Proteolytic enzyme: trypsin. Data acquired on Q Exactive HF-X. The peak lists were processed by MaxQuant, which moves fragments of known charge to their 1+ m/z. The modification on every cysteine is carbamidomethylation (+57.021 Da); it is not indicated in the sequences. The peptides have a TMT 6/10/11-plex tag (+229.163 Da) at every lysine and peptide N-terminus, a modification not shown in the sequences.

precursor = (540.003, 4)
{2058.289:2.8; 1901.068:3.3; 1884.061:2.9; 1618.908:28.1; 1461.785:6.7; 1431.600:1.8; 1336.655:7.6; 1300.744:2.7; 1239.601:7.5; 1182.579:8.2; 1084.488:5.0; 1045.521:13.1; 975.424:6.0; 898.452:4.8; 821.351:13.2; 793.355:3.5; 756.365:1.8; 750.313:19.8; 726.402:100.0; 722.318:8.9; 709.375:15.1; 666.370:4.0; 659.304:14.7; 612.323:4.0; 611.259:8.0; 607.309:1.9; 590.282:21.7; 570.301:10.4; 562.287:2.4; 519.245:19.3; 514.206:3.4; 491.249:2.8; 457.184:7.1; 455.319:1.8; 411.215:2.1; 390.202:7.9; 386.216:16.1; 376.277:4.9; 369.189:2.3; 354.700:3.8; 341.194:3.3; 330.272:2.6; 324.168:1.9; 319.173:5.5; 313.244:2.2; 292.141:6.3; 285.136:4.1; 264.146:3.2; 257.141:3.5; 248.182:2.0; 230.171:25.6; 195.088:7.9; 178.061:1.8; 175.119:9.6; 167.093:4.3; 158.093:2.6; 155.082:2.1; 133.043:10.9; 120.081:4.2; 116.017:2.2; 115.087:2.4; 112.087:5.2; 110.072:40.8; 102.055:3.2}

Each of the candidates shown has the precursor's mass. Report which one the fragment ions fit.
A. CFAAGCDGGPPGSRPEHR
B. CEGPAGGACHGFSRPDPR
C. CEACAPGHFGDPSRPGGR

Selected: C, CEACAPGHFGDPSRPGGR.

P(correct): 0.99
Annotation: 102.055 [imm. E], 110.072 [imm. H], 112.087 [imm. R-17], 120.081 [imm. F], 133.043 [imm. C(cam)], 155.082 [int. PG], 158.093 [y1-17], 167.093 [int. GH-28], 175.119 [y1], 195.088 [int. GH], 230.171 [whole tag], 257.141 [int. HF-28], 285.136 [int. HF], 292.141 [int. PGH], 341.194 [int. PSR], 354.700 [y7-18^2], 369.189 [y4-17], 386.216 [y4], 390.202 [b1], 457.184 [int. HFGD], 491.249 [a2], 519.245 [b2], 562.287 [a3], 590.282 [b3], 611.259 [int. PGHFGD], 612.323 [y6-17], 709.375 [y7-17], 722.318 [a4], 726.402 [y7], 750.313 [b4], 793.355 [a5], 821.351 [b5], 898.452 [y9], 975.424 [b7], 1045.521 [y10], 1182.579 [y11], 1239.601 [y12], 1336.655 [y13], 1431.600 [b11]